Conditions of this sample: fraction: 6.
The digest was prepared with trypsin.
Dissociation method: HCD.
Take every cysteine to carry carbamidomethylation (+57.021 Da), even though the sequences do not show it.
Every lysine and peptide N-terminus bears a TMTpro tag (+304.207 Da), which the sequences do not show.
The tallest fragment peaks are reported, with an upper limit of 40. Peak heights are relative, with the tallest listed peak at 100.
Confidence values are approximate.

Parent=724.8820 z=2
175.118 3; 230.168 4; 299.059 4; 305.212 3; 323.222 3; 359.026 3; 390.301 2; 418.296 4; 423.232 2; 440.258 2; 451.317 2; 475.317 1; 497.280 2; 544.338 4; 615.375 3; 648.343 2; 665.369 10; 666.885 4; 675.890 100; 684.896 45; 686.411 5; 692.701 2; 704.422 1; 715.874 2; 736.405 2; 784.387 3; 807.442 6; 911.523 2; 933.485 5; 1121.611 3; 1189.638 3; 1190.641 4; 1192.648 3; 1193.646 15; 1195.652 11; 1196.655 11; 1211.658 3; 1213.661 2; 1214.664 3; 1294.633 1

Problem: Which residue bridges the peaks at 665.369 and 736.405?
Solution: The match is alanine (A): gap 71.036, residue mass 71.037.

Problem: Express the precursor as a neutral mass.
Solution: 1447.749 Da; that is (m/z − 1.00728) times 2.

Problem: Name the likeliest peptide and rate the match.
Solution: LGS[Phospho]AAPAGPPAR
Assignment confidence: 99%

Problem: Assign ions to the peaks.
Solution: p-H3PO4(2+) at 675.890 | y7 at 665.369 | y9 at 807.442 | y11-H3PO4 at 933.485 | b5-H3PO4 at 686.411 | b3-H3PO4 at 544.338 | b1 at 418.296 | whole tag at 305.212 | b5 at 784.387 | b4-H3PO4 at 615.375 | y1 at 175.118 | y4-NH3 at 423.232 | a1 at 390.301 | y4 at 440.258 | b8-H3PO4 at 911.523 | y7-NH3 at 648.343 | y8 at 736.405 | y5 at 497.280 | p-H2O(2+) at 715.874 | b2 at 475.317

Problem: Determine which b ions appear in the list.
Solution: b1, b2 and b5.

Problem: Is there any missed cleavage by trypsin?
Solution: Missed cleavages: none.

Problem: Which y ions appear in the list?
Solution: y1, y4, y5, y7, y8 and y9.

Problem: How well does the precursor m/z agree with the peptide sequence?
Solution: The mass error is -1.0 ppm, as the calculated m/z is 724.8827.